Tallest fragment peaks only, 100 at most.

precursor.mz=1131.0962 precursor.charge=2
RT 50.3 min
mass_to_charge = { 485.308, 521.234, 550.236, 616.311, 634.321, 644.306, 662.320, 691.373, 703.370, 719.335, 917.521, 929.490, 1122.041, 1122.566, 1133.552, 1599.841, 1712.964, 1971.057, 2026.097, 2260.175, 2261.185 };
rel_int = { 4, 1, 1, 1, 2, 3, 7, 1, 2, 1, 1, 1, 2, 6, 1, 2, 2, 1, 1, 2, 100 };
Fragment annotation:
485.31: y4
634.32: a7
644.31: b7-H2O
662.32: b7
703.37: y6
719.34: b8
917.52: y8
929.49: b10
1122.57: p-NH3 2+
1712.96: y16
2261.19: p
Hits:
  FSGEGAIGPITSNLTLSMPIQK	good, 90%
Theoretical neutral mass: 2260.1773 Da
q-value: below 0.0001
Protein's organism: Flavobacterium johnsoniae
Precursor neutral mass: 2260.178 Da
Stretches of unproven order: F1-A6, P9-I10, T11-L14, T15-L16, S17-M18, P19-K22

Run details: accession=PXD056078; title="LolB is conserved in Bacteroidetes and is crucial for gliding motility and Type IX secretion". Species: Flavobacterium johnsoniae. Membranes pelleted by ultracentrifugation, inner membrane solubilized with N-lauroylsarcosine; FASP trypsin digestion; nanoElute2 60 min gradient, C18 25 cm column; timsTOF Pro PASEF; PEAKS label-free quantification. The protein sample was treated with trypsin for digestion. Run on timsTOF Pro.